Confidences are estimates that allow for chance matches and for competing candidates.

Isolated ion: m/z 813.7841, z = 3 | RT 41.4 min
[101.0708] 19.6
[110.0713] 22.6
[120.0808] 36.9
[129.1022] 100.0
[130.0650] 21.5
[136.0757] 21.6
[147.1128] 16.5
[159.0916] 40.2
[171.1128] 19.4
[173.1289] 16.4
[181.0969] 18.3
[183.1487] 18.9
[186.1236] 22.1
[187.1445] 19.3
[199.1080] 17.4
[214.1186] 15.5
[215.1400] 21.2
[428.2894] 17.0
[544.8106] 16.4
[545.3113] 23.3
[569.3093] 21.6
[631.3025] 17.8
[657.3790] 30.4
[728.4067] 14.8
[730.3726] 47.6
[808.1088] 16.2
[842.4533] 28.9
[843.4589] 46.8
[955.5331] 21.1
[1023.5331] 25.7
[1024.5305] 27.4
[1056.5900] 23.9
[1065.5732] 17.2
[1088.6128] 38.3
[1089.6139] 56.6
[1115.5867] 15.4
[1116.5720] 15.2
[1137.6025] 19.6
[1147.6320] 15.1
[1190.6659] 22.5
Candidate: no peptide assigned
Precursor neutral mass: 2438.330 Da

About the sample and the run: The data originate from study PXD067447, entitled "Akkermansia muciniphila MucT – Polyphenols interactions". Organism: Akkermansia muciniphila ATCC BAA-835. Sample details: strain: MucT (ATCC BAA-835); material: cells; medium: basal medium; treatment: vehicle control; time: 21 h. Cleavage enzyme: trypsin. Recorded with HCD fragmentation (instrument: Orbitrap Exploris 480).